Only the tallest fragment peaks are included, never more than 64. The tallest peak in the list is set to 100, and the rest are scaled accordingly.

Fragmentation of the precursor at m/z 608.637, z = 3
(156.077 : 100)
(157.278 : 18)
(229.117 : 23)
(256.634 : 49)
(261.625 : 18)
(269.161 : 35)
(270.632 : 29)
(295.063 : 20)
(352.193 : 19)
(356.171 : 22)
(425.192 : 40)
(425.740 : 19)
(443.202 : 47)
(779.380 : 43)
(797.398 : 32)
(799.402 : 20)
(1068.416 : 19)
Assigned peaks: 156.077 [y_1], 269.161 [y_2], 799.402 [y_8], 356.171 [b_3], 443.202 [b_4], 270.632 [b_5^2], 797.398 [b_8], 425.192 [b_4-18], 261.625 [b_5-18^2], 779.380 [b_8-18], 229.117 [internal VE]
Likeliest peptide: HAFSPVASVESASGEVLH
Est. probability: 0.90
Modified residues: none | Calculated mass: 1822.8850 Da | Backbone bonds with an ion: 7 of 17 | Protein: Alpha-2-HS-glycoprotein (Ahsg, P24090) | Position in protein: 306-323 | Stretches of unproven order: H1-F3, V6-S8, V9-E10, S11-V16

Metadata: The origin of the sample is Rattus rattus. The sample: material: limb bone; extract: acid-insoluble guanidine hydrochloride extract. Protease: trypsin. Instrument = Q Exactive HF.